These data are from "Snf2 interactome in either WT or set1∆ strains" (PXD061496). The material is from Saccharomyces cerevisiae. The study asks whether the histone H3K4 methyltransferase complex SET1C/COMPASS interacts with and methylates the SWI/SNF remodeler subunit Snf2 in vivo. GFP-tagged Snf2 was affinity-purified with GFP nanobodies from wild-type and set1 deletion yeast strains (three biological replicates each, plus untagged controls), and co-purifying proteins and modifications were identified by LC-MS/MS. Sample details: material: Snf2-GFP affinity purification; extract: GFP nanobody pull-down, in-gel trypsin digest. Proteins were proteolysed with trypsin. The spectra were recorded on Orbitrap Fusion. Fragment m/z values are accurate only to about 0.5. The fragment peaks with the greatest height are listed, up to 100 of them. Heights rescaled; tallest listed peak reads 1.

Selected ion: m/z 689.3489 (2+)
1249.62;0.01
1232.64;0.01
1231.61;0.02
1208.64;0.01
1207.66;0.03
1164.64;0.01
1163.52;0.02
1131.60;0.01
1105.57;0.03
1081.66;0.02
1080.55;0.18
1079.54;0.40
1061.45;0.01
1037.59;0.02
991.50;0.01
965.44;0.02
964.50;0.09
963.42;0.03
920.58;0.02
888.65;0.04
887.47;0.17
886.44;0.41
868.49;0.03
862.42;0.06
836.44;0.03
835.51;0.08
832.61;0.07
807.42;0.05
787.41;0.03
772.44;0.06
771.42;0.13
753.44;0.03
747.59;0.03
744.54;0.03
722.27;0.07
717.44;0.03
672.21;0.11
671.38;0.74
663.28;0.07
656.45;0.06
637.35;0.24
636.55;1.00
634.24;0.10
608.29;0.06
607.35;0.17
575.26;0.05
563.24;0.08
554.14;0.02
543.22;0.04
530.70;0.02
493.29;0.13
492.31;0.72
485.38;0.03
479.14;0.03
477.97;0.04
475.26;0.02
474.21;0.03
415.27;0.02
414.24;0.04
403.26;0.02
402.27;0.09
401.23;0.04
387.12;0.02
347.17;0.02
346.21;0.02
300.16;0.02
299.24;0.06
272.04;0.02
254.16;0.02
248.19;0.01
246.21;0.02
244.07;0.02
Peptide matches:
- (+57.02)-IKDEIDDPFTK: moderate
- IK(+57.02)DEIDDPFTK: very low
Matched peaks under the best match: y2 (248.19); y4 (492.31); y5 (607.35); y6 (722.27); y7 (835.51); y8 (964.50); y9 (1079.54); y10 (1207.66); b2 (299.24); b3 (414.24); b4 (543.22); b5 (656.45); b6 (771.42); b7 (886.44); b10 (1231.61); b6-H2O (753.44); b7-H2O (868.49); y4 13C (493.29); y5 13C (608.29); b6 13C (772.44); y7 13C (836.44); b7 13C (887.47); y9 13C (1080.55); y10 13C (1208.64); b10 13C (1232.64)